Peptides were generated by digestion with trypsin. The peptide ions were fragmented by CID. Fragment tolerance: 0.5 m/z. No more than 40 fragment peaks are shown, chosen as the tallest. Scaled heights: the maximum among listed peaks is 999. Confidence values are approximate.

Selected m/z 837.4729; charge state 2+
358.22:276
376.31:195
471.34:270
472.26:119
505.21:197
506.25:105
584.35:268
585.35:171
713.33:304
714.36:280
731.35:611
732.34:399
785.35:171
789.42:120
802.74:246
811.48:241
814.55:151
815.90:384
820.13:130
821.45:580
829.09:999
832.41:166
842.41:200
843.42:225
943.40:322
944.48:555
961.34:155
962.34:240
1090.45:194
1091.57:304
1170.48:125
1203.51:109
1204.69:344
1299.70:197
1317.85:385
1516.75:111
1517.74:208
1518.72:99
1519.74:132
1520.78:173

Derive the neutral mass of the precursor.
The neutral mass is 1672.931 Da, from (m/z − 1.00728) × 2.

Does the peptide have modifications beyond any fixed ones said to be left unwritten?
Yes; a TMT 6/10/11-plex tag on the N-terminus and a TMT 6/10/11-plex tag on K10.

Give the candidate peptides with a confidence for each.
(tmt)-QLLEETPEEK(tmt)
Certainty: 0.99

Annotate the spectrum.
  358.22 b1 or y1-18
  376.31 y1
  471.34 b2
  505.21 y2
  584.35 b3
  713.33 b4
  731.35 y4
  832.41 y5
  842.41 b5
  943.40 b6
  961.34 y6
  1090.45 y7
  1203.51 y8
  1299.70 y9-17